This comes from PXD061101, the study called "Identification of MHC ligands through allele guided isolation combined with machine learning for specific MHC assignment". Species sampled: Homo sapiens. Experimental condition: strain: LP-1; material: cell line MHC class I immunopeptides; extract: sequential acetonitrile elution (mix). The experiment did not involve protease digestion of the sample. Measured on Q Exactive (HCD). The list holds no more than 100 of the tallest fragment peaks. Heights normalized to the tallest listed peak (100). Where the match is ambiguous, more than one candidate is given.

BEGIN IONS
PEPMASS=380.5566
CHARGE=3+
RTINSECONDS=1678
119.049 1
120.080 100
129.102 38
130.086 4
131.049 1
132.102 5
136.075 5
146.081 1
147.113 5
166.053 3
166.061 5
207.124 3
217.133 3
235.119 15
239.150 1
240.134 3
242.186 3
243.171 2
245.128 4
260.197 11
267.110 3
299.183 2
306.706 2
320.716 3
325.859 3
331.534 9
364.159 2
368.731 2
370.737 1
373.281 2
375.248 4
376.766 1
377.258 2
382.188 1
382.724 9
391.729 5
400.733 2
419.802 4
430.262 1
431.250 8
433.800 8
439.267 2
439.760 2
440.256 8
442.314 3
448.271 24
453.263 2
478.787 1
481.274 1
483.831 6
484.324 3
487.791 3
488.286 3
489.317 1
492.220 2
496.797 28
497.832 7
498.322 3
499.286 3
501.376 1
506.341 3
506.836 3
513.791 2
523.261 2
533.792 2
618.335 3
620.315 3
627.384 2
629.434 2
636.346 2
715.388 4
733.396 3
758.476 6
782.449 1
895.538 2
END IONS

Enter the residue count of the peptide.
9 residues.

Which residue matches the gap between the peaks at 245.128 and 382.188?
Gap of 137.060 observed, consistent with residue mass 137.059 for histidine (H).

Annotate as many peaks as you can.
y1 +L	132.102
y2 +K	260.197
y3 +I	373.281
y4 +K	501.376
y5 +Q	629.434
y6 +E	758.476
y7 +H	895.538
y7++	448.271
y7+++	299.183
y8++ +P	496.797
y8+++	331.534
b2 +FP	245.128
b3 +H	382.188
y2-H2O	242.186
y2-NH3	243.171
y5-NH3++	306.706
y6-H2O++	370.737
y7-H2O++	439.267
y7-NH3++	439.760
y8-H2O++	487.791
y8-NH3++	488.286
a2	217.133
internal-PH-CO	207.124
internal-PH	235.119
internal-HE	267.110
internal-PHE	364.159
internal-PHEQ	492.220
internal-EQKI	499.286
internal-HEQK	523.261
internal-PHEQK	620.315
internal-PHEQKI	733.396
Imm-F	120.080

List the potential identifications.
{"FPHEQKIKL": "near certain"}